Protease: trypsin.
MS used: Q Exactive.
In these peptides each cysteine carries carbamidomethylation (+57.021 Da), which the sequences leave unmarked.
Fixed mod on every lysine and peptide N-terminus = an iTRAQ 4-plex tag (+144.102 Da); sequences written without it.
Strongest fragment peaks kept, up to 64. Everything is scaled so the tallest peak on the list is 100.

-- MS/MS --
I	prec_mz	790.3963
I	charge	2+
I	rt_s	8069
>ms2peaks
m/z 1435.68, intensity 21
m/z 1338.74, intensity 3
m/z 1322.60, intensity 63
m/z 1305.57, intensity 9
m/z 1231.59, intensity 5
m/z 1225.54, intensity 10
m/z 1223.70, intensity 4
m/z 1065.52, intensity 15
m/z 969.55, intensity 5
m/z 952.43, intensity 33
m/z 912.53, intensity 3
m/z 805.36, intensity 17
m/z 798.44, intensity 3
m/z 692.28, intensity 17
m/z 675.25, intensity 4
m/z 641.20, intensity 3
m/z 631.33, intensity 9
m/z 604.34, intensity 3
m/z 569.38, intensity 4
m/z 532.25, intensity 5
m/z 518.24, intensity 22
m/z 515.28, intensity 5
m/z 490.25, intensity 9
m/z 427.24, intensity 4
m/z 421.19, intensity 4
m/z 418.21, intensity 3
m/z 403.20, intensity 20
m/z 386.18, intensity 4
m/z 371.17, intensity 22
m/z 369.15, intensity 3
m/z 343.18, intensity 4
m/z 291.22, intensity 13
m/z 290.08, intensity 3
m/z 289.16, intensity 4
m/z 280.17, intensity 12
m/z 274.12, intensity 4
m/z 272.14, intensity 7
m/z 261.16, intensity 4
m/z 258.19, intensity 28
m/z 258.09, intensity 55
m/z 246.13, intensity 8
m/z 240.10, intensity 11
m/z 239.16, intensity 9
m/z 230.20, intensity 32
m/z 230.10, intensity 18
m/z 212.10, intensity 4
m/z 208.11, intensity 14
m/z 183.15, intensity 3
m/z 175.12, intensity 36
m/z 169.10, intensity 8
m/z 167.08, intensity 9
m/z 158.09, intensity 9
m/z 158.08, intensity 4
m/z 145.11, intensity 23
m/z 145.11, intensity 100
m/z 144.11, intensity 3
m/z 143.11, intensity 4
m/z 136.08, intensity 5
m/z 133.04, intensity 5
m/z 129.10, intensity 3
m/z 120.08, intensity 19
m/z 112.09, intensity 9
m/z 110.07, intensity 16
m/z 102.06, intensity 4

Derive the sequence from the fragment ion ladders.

Neutral precursor mass: 1578.778 Da, from m/z 790.3963 at charge 2+.

y series read C-terminus first; origin at water plus a proton (19.018):
y1 175.12: +156.10 = R
y2 289.16: +114.04 = N
y3 403.20: +114.04 = N
y4 532.25: +129.05 = E
y5 692.28: +160.03 = C(+57.02)
y6 805.36: +113.08 = L/I
y7 952.43: +147.07 = F
y8 1065.52: +113.09 = L/I
y9 1225.54: +160.02 = C(+57.02)
y10 1322.60: +97.06 = P
Difference between MH+ and the last y ion: 257.19 = L/I with the terminal +144.10

Reading the b ions from the N-terminus, with a proton (1.007) as the start:
b1 258.19: +257.18 = L/I with the terminal +144.10
b3 515.28: +257.09 = possibly C(+57.02) + P, or E + Q (order not shown)

The peptide comes out as LPCIFICENNR, calculated mass 1578.777 Da. Telling L from I takes more than these masses.

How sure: 0.99
Peak identities: 102.06 -> immonium E, 112.09 -> immonium R-NH3, 120.08 -> immonium F, 133.04 -> immonium C(cam), 145.11 -> tag ion, 158.09 -> y1-NH3+, 175.12 -> y1+, 230.10 -> int(PC-CO), 230.20 -> a1+, 246.13 -> int(CI-CO), 258.09 -> int(PC), 258.19 -> b1+, 261.16 -> int(IF), 272.14 -> y2-NH3+, 274.12 -> int(CI), 289.16 -> y2+, 290.08 -> int(CE), 371.17 -> int(PCI), 386.18 -> y3-NH3+, 403.20 -> y3+, 421.19 -> int(CIF), 515.28 -> b3+, 518.24 -> int(PCIF), 532.25 -> y4+, 631.33 -> int(PCIFI), 675.25 -> y5-NH3+, 692.28 -> y5+, 805.36 -> y6+, 952.43 -> y7+, 1065.52 -> y8+, 1225.54 -> y9+, 1305.57 -> y10-NH3+, 1322.60 -> y10+